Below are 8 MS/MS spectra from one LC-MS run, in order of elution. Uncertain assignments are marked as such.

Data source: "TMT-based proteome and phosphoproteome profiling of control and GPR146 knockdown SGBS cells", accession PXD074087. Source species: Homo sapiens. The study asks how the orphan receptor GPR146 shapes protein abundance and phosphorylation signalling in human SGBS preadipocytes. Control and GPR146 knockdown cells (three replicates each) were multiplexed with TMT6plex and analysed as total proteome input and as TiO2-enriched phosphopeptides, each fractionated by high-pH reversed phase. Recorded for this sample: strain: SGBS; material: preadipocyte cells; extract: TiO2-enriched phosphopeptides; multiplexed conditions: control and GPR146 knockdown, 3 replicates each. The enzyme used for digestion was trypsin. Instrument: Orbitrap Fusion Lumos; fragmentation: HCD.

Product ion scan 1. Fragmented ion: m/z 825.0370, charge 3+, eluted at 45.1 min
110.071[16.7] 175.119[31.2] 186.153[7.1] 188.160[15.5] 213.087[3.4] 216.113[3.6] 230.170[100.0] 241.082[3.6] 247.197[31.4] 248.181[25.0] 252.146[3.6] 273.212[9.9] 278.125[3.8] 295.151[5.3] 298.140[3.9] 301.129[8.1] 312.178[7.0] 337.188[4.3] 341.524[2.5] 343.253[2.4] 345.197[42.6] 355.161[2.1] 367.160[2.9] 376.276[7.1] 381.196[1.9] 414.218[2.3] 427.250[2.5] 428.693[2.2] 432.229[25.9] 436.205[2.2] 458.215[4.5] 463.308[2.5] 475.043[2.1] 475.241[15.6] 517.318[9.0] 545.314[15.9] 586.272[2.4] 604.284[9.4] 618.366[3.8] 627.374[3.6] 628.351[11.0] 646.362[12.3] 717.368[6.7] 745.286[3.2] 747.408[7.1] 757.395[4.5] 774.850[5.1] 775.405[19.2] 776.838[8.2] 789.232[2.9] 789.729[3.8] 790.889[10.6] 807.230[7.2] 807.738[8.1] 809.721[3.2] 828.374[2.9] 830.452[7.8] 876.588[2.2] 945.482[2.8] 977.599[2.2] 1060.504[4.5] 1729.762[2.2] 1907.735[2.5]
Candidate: (tmt)-N(deam)S(ph)ITEISDNEDDLLEYHR
ID confidence: probable, 90%
Order taken from the database: S2-E10
Peak labels:
175.12: y1
312.18: y2
475.24: y3
604.28: y4
717.37: y5
830.45: y6
945.48: y7
1060.50: y8
345.20: b1
295.15: y2-NH3
458.22: y3-NH3
586.27: y4-H2O
1729.76: y14-H2O
414.22: b2-H3PO4
628.35: b4-H3PO4
757.40: b5-H3PO4
110.07: immonium H
230.17: intact tag

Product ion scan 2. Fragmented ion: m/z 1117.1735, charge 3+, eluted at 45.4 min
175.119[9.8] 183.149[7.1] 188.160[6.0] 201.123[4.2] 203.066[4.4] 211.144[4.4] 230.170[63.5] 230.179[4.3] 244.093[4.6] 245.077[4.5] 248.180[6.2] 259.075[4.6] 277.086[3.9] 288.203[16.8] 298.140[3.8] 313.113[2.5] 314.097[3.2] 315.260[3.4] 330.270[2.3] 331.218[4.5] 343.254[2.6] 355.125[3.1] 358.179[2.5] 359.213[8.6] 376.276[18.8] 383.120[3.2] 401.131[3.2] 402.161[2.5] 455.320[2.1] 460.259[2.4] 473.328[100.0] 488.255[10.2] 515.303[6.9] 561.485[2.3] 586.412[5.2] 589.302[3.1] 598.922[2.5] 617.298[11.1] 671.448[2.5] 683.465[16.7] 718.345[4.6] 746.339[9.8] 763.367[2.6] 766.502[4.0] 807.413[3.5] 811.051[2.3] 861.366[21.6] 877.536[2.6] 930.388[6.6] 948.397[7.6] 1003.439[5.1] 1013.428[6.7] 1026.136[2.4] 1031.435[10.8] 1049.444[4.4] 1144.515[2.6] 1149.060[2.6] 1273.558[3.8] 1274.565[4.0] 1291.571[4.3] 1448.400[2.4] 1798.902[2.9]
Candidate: (tmt)-EEEEDSTIEASDQVS(ph)DDTVEM(ox)PLPK(tmt) at M+2
ID confidence: unlikely, 35%
Next best: (tmt)-EEEEDSTIEAS(ph)DQVSDDTVEM(ox)PLPK(tmt) at M+2 (unlikely, 35%); (tmt)-EEEEDSTIEASDQVSDDT(ph)VEM(ox)PLPK(tmt) at M+2 (unlikely, 30%)
Positional isomers that this scan does not fully resolve.
Peak labels under the best match:
376.28: y1
473.33: y2
586.41: y3
683.47: y4
359.21: b1
488.26: b2
617.30: b3
746.34: b4
861.37: b5
948.40: b6
1049.44: b7
1291.57: b9
455.32: y2-H2O
766.50: y5-CH4SO
930.39: b6-H2O
1031.44: b7-H2O
1144.52: b8-H2O
1273.56: b9-H2O
331.22: a1
460.26: a2
589.30: a3
718.35: a4
183.15: internal PL-CO
201.12: internal TV
203.07: internal DS
211.14: internal PL
244.09: internal DQ
245.08: internal ED
259.08: internal EM(ox)-H2O
277.09: internal EM(ox)
358.18: internal M(ox)PL
402.16: internal ASDQ
230.17: intact tag
1274.57: b9-H2O M+1

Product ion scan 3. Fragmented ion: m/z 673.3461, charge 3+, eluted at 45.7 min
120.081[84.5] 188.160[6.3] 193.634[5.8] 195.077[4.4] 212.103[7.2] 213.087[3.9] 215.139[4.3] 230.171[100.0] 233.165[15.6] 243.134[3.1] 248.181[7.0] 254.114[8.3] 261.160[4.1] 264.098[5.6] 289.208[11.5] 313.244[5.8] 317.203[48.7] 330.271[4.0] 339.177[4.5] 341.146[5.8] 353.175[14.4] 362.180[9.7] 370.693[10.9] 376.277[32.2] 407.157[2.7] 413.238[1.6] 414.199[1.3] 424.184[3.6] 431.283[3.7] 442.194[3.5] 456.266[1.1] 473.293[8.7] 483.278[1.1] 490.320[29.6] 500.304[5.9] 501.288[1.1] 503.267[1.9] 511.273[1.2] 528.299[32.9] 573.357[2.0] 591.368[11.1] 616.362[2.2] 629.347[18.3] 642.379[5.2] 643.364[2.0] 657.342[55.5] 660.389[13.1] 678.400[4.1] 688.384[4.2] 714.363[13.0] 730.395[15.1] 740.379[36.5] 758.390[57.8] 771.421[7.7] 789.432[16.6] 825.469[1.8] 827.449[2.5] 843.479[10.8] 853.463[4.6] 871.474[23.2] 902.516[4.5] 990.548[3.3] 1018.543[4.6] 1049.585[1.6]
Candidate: (tmt)-SPNETLFLES(ph)TNK(tmt)
ID confidence: confident, 98%
Order taken from the database: P2-N3, L8-S10
Peak labels:
376.28: y1
490.32: y2
591.37: y3
317.20: b1
528.30: b3
657.34: b4
758.39: b5
871.47: b6
1018.54: b7
473.29: y2-NH3
573.36: y3-H2O
660.39: y4-H3PO4
789.43: y5-H3PO4
902.52: y6-H3PO4
1049.59: y7-H3PO4
511.27: b3-NH3
740.38: b5-H2O
853.46: b6-H2O
289.21: a1
500.30: a3
629.35: a4
730.40: a5
843.48: a6
990.55: a7
212.10: internal PN
215.14: internal TL
233.17: internal LF-CO
243.13: internal LE
261.16: internal LF
341.15: internal PNE
442.19: internal PNET
120.08: immonium F
230.17: intact tag

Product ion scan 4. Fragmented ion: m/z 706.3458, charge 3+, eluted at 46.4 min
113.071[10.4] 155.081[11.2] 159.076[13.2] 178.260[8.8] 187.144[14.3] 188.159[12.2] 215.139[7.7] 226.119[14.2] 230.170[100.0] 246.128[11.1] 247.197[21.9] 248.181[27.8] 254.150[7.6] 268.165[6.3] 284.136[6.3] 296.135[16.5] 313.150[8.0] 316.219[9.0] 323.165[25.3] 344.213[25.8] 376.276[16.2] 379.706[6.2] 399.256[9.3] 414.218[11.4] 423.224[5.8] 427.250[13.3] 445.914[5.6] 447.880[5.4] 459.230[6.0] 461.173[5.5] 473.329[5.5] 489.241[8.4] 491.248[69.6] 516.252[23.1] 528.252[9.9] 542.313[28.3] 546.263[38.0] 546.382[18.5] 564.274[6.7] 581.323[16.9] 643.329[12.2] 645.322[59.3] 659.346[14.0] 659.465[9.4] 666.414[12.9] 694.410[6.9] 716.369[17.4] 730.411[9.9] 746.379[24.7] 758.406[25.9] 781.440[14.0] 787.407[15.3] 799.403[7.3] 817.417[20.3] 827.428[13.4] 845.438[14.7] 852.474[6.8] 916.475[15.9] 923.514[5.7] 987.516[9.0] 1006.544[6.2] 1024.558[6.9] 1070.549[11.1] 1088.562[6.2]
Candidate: (tmt)-NM(ox)PGLSAATLASLGGTS(ph)SR at M+1
ID confidence: possible, 50%
Next best: (tmt)-NM(ox)PGLSAATLASLGGTSS(ph)R at M+1 (unlikely, 30%); (tmt)-NM(ox)PGLSAATLASLGGT(ph)SSR at M+1 (unlikely, 20%)
Positional isomers that this scan does not fully resolve.
Peak labels under the best match:
344.21: b1
491.25: b2
645.32: b4
758.41: b5
845.44: b6
916.48: b7
987.52: b8
1088.56: b9
489.24: y5-H3PO4
546.26: y6-H3PO4
659.35: y7-H3PO4
746.38: y8-H3PO4
817.42: y9-H3PO4
427.25: b2-CH4SO
581.32: b4-CH4SO
694.41: b5-CH4SO
781.44: b6-CH4SO
827.43: b6-H2O
852.47: b7-CH4SO
923.51: b8-CH4SO
1024.56: b9-CH4SO
1070.55: b9-H2O
316.22: a1
730.41: a5
268.17: internal PGL
230.17: intact tag

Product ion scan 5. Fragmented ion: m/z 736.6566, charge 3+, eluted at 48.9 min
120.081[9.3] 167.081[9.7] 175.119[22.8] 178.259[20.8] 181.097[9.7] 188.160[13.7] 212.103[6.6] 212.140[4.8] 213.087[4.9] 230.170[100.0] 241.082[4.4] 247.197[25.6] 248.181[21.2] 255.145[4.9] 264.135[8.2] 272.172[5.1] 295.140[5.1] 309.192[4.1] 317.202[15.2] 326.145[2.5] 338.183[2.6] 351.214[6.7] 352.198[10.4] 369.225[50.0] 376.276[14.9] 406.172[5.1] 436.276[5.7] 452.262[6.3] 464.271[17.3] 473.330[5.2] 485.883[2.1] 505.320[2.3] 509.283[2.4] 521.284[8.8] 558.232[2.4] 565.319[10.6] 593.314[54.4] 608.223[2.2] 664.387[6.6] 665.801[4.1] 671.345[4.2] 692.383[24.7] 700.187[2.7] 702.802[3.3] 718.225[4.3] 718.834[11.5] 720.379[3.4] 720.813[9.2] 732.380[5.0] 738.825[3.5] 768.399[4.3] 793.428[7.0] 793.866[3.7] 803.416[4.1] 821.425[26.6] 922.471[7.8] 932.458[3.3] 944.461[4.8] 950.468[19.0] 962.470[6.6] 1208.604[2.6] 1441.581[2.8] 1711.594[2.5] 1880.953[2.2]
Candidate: (tmt)-SFEVEEVET(ph)PNST(ph)PPR at M+1
ID confidence: likely, 75%
Next best: (tmt)-SFEVEEVETPNS(ph)T(ph)PPR at M+1 (unlikely, 20%)
Positional isomers that this scan does not fully resolve.
Peak labels under the best match:
175.12: y1
272.17: y2
369.23: y3
317.20: b1
464.27: b2
593.31: b3
692.38: b4
821.43: b5
950.47: b6
255.15: y2-NH3
351.21: y3-H2O
352.20: y3-NH3
452.26: y4-H3PO4
803.42: b5-H2O
932.46: b6-H2O
436.28: a2
565.32: a3
664.39: a4
793.43: a5
922.47: a6
212.10: internal PN
120.08: immonium F
230.17: intact tag

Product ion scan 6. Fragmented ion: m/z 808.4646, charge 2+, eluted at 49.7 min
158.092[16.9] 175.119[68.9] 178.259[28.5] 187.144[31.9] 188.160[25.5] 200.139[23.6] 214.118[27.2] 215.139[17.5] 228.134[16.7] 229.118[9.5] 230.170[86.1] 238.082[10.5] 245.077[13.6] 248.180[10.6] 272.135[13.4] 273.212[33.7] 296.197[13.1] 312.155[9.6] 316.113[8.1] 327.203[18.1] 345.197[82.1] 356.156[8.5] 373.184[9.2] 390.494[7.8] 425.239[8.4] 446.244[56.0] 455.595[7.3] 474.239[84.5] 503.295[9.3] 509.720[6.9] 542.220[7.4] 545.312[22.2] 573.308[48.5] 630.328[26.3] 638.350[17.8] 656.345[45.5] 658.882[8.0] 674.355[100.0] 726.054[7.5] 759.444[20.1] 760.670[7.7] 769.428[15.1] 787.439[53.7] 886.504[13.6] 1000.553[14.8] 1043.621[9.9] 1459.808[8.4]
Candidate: (tmt)-DEVTIVNILTNR
ID confidence: confident, 99%
Order taken from the database: L9-N11
Peak labels:
175.12: y1
503.30: y4
1043.62: y9
345.20: b1
474.24: b2
573.31: b3
674.36: b4
787.44: b5
886.50: b6
1000.55: b7
158.09: y1-NH3
272.14: y2-NH3
373.18: y3-NH3
656.35: b4-H2O
769.43: b5-H2O
446.24: a2
545.31: a3
759.44: a5
187.14: internal TI-CO
200.14: internal NI-CO
214.12: internal VN
215.14: internal TI
228.13: internal NI
229.12: internal EV
327.20: internal IVN
230.17: intact tag

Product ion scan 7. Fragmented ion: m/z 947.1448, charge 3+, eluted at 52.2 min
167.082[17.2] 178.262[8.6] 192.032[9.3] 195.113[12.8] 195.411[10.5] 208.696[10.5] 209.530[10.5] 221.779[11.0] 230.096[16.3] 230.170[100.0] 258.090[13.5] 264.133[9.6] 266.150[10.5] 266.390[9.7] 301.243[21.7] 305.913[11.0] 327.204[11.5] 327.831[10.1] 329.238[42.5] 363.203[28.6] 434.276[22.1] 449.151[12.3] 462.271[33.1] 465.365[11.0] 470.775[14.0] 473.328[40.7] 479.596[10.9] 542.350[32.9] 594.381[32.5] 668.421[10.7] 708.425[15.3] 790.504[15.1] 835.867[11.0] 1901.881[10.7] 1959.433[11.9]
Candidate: (tmt)-VPPAPVPC(cam)PPPS(ph)PGPSAVPSS(ph)PK(tmt) at M+2
ID confidence: unlikely, 30%
Next best: (tmt)-VPPAPVPC(cam)PPPSPGPSAVPS(ph)S(ph)PK(tmt) at M+2 (unlikely, 20%); (tmt)-VPPAPVPC(cam)PPPSPGPS(ph)AVPSS(ph)PK(tmt) at M+2 (unlikely, 10%); none of these (possible, 40%)
Positional isomers that this scan does not fully resolve.
Peak labels under the best match:
473.33: y2
329.24: b1
594.38: b4
790.50: b6
542.35: y3-H3PO4
301.24: a1
266.15: internal PPA
363.20: internal PPAP
462.27: internal PPAPV
230.17: intact tag

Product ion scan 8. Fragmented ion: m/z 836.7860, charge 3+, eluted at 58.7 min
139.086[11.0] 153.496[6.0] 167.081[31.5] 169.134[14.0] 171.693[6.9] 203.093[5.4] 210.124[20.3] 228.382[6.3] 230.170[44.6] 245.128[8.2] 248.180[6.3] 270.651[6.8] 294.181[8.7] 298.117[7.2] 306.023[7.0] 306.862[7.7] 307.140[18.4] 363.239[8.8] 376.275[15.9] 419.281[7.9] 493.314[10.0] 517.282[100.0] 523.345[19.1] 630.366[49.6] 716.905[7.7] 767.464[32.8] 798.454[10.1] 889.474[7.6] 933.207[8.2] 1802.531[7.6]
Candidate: (tmt)-ATDIPASAS(ph)PPPVAGVPFFK(tmt) at M+1
ID confidence: possible, 60%
Next best: (tmt)-ATDIPAS(ph)ASPPPVAGVPFFK(tmt) at M+1 (unlikely, 30%)
Positional isomers that this scan does not fully resolve.
Peak labels under the best match:
376.28: y1
523.35: y2
767.46: y4
517.28: b3
630.37: b4
798.45: b6
245.13: internal PF
294.18: internal PPV
230.17: intact tag